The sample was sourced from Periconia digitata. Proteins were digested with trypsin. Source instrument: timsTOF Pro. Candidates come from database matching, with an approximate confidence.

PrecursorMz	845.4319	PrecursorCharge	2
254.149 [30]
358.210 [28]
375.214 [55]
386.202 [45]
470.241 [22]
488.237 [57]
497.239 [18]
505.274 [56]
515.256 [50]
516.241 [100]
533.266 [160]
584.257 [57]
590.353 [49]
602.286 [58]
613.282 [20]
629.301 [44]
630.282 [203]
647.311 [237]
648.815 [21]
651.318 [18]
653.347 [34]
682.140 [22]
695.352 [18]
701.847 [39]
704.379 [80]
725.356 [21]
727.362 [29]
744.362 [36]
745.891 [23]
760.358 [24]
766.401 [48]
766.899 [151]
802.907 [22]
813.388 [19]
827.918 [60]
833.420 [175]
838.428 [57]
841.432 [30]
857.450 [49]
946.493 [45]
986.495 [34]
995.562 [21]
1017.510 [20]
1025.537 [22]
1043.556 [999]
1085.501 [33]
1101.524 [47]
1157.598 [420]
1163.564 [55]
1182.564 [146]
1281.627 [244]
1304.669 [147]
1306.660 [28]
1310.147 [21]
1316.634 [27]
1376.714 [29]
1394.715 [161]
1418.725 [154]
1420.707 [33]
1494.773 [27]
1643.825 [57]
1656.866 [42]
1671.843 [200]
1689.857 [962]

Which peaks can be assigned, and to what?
{"y6": 704.379, "y7": 833.420, "y9": 1043.556, "y10": 1157.598, "y11": 1304.669, "y13(2+)": 766.401, "b4": 386.202, "b5": 533.266, "b6": 647.311, "b7": 744.362, "b8": 857.450, "b9": 986.495, "b10": 1101.524, "y9-H2O": 1025.537, "b3-H2O": 254.149, "b5-H2O": 515.256, "b5-NH3": 516.241, "b6-H2O": 629.301, "b6-NH3": 630.282, "a5": 505.274, "parent": 1689.857}

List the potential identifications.
#1 GTLNFNPLEDTLLDK	0.99

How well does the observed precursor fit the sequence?
Error -7.6 ppm vs. calculated m/z 845.4383.

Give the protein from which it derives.
Aconitate hydratase, mitochondrial (PDIGIT_LOCUS11642, A0A9W4UKW9), residues 503 to 517.

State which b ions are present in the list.
b4, b5, b6, b7, b8, b9 and b10.

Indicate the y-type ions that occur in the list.
y6, y7, y9, y10, y11 and y13.